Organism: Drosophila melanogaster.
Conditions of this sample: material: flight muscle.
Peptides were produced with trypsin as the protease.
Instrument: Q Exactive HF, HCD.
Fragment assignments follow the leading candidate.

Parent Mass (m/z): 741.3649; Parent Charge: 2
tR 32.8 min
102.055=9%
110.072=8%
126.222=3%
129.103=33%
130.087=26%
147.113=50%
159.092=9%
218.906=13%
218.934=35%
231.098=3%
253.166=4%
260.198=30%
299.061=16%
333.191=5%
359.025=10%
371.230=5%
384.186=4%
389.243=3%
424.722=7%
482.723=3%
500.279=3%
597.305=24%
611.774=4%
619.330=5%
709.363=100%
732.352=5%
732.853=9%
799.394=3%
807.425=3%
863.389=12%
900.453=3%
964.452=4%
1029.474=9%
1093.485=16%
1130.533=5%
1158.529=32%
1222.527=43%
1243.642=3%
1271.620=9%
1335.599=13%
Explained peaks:
y1 +K 147.113
y2 +I 260.198
y3 +E 389.243
y5 +TE 619.330
b4 500.279
b7 +M[Oxidation]SE 863.389
b8 +T 964.452
b8++ 482.723
b9 +E 1093.485
b10 +E 1222.527
b10++ 611.774
b11 +I 1335.599
y1-H2O 129.103
y1-NH3 130.087
y3-H2O 371.230
b2-NH3 253.166
b7-CH4SO 799.394
b10-CH4SO 1158.529
b11-CH4SO 1271.620
precursor-CH4SO++ 709.363
precursor-H2O++ 732.352
precursor-NH3++ 732.853
internal TE 231.098
imm E 102.055
Best candidate: IRTEM[Oxidation]SETEEIK (very strong, 99%)
Elemental formula: C60H104N16O25S | Precursor error: +4.9 ppm | Backbone bonds with an ion: 6 of 11 | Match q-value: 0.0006 | From protein: Calcium-transporting ATPase sarcoplasmic/endoplasmic reticulum type (SERCA, P22700) | Observed mass: 1480.715 Da | Residues the ladder does not order: I1-E4, M5-E7